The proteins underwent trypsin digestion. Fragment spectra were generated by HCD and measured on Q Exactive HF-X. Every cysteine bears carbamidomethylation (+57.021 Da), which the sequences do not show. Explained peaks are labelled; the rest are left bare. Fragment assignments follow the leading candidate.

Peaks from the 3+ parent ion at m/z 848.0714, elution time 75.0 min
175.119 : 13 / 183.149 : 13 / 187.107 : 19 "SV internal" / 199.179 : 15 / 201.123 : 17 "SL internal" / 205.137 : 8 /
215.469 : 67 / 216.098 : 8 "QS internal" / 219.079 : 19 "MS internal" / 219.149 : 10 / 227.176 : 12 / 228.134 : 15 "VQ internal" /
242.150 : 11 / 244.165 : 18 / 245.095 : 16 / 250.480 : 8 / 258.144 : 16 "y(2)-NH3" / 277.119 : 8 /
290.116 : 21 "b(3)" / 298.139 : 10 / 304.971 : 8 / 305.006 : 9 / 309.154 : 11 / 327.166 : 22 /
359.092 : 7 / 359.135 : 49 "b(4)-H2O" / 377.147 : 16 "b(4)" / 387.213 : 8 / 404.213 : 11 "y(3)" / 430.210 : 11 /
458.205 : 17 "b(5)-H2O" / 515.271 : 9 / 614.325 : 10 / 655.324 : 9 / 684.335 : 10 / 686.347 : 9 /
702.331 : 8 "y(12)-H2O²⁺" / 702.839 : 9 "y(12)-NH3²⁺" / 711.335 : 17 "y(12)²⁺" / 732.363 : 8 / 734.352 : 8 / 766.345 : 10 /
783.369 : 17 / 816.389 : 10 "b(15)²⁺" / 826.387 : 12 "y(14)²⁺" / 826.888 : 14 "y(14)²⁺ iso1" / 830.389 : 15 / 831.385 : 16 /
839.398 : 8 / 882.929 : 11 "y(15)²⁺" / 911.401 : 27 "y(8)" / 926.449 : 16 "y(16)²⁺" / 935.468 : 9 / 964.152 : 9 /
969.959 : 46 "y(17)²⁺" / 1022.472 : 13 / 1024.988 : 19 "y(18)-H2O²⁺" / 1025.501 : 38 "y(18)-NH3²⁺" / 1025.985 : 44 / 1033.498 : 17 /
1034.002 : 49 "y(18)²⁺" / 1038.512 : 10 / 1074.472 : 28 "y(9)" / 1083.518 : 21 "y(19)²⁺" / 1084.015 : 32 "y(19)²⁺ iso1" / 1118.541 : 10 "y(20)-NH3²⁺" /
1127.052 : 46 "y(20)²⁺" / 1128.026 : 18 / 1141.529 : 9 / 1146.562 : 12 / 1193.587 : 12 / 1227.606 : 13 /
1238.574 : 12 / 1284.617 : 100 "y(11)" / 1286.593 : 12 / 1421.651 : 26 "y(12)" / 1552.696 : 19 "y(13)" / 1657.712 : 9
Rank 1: SAMSVQSSLVMHPIYSFGSEEQK, probability 98%
Modifications: none | Intensity explained: 55%